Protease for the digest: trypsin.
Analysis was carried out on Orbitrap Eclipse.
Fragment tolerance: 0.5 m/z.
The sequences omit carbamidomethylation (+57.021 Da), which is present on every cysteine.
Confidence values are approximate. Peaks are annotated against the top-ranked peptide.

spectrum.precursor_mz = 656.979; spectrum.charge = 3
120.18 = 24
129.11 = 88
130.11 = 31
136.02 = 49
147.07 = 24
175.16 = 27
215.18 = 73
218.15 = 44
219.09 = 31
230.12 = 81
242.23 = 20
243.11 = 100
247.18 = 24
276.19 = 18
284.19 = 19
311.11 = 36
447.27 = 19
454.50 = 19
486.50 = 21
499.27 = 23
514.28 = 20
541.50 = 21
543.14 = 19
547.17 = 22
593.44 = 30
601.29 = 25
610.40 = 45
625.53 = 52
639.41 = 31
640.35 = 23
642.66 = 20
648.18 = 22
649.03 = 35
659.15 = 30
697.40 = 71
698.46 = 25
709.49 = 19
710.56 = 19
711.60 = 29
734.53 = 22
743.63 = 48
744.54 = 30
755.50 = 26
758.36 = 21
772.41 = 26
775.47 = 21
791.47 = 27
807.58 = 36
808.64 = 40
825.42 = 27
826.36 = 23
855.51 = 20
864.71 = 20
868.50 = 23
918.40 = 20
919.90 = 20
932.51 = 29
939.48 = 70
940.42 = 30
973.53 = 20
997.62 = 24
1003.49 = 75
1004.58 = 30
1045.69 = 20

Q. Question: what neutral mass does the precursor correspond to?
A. 1967.915 Da; that is (m/z − 1.00728) times 3.

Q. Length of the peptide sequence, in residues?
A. 17 residues.

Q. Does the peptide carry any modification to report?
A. Yes, the peptide bears oxidation on M10.

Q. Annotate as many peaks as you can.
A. y1+ +K 147.07, y2+ +A 218.15, y4+ +ND 447.27, y5+ +Y 610.40, y6+ +S 697.40, y7+ +Q 825.42, y13++ 743.63, y14++ +K 807.58, b2+ +LE 243.11, b8+ 868.50, b9+ +E 997.62, b9++ 499.27, y1-H2O+ 129.11, y13-H2O++ 734.53, a2+ 215.18, immonium Y 136.02, y6+ isotope 698.46

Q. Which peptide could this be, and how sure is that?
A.
- LEIKPGETEM[Oxidation]QSYNDAK - 99%

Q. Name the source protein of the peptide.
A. serine C-palmitoyltransferase (TGME49_290980, A0A125YFZ0), residues 155 to 171.

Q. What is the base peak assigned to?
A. At m/z 243.11: b2+, corresponding to the first 2 residues (LE), charge 1+.

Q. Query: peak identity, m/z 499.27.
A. m/z: 499.27 | Ion: b9++ | Description: the first 9 residues (LEIKPGETE), charge 2+

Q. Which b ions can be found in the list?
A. b2, b8 and b9.